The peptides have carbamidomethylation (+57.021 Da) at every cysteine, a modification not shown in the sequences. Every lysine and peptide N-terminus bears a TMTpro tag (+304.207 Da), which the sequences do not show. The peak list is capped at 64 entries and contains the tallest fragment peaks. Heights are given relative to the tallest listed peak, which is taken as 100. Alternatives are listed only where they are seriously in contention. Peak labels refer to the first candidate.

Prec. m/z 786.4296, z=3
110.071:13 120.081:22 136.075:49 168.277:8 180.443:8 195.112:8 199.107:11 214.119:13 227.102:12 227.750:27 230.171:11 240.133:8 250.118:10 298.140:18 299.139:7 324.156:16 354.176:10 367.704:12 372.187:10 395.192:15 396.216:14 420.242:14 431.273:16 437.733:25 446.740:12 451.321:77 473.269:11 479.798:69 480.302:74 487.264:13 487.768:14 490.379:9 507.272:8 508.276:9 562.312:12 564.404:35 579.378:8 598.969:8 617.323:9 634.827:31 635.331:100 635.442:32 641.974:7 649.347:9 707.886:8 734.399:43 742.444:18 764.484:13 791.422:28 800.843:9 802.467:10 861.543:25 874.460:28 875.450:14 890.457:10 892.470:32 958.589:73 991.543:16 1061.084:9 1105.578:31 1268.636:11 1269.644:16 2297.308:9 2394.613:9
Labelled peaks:
ion	m/z
y1	451.32
y2	564.40
y3	635.44
y4	764.48
y5	861.54
y5++	431.27
y6	958.59
y6++	479.80
b1	420.24
b2	507.27
b3	635.33
b4	734.40
b5	791.42
b6	892.47
b7	991.54
b8	1105.58
b9	1268.64
b3-H2O	617.32
b6-H2O	874.46
b6-NH3	875.45
internal PP	195.11
internal PE-CO	199.11
internal VN	214.12
internal PE	227.10
internal PEA	298.14
internal PPE	324.16
internal SQVG	372.19
internal PPEA	395.19
internal PPEAI	508.28
immonium Y	136.08
y6++ iso1	480.30
b9 iso1	1269.64
Putative IDs:
1) DSQVGTVNYMPPEAIK | firm
Calculated monoisotopic mass: 2356.2594 Da | Precursor mass error: +3.2 ppm | Explained intensity: 70% | Cleavages seen: 15 of 15 | Protein match: Dual specificity protein kinase TTK (TTK, P33981) | Position in protein: 681-696 | Organism: Homo sapiens | Precursor neutral mass: 2356.267 Da | Order not shown by the fragments: none

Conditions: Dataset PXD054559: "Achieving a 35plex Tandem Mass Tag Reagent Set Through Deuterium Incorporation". The material is from Homo sapiens. Sample details: material: cells. The proteins had been digested by trypsin. Precursors were fragmented using HCD.